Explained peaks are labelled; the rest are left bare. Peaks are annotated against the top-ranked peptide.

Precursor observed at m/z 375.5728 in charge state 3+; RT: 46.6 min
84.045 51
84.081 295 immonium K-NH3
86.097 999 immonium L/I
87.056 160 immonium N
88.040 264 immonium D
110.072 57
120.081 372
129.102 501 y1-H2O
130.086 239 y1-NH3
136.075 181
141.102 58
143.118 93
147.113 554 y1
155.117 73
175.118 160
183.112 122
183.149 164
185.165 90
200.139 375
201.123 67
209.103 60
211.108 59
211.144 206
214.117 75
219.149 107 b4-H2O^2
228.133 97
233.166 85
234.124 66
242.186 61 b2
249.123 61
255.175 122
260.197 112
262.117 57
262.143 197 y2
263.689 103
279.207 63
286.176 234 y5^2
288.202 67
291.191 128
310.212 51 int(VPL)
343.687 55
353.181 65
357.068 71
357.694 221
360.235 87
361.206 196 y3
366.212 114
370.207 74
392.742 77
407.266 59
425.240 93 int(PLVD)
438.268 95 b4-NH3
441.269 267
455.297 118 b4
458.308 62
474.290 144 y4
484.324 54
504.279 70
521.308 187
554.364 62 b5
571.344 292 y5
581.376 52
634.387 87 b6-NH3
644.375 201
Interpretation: LKVNVPLVDK 99%
Elemental formula: C52H93N13O14
Error: +0.1 ppm
Share of listed intensity explained: 49%
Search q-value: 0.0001
From protein: CLIP domain-containing serine protease (100114471, A0A7M6UD36)
Position in protein: 286-295
Protein's organism: Nasonia vitripennis

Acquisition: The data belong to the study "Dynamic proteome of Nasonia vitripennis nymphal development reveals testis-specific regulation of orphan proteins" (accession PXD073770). The sample was obtained from Nasonia vitripennis. enzyme=trypsin. Acquisition was done on Q Exactive HF.